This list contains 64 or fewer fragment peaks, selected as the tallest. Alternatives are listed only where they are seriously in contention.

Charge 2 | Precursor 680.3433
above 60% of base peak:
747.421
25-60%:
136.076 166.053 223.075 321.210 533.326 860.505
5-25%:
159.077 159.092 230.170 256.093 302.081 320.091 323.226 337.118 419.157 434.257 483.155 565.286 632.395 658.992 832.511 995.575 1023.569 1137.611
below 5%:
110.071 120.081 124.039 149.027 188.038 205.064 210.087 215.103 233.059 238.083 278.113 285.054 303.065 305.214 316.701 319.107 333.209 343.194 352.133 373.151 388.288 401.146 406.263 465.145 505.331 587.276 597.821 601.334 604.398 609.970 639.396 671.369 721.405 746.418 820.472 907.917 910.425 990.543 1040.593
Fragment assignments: 166.053: y1 +M(ox) | 352.133: y2 +W | 434.257: b1 +(tmtpro)-E | 533.326: b2 +V | 721.405: b4 +TS | 820.472: b5 +V | 990.543: b7-H2O | 406.263: a1 | 505.331: a2 | 159.092: immonium W | 305.214: whole tag
Best candidate: (tmtpro)-EVTSVTSWM(ox), probability 99%
Molecular formula: C53[13C]7H95N11[15N]2O20S
Bond coverage: 6 of 8
From protein: Sorting nexin-14 (SNX14, Q9Y5W7)
Organism: Homo sapiens
Precursor neutral mass: 1358.672 Da

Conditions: Organism: Homo sapiens. MHC-I peptide immunoprecipitation from melanoma cell lines treated with MEK inhibitors (binimetinib or trametinib), multiplexed quantitative LC-MS/MS on Orbitrap Q Exactive HF-X or Orbitrap Exploris 480. Recorded for this sample: strain: SK-MEL-2; material: melanoma cells. Digest: trypsin. These are HCD spectra acquired on Orbitrap Exploris 480.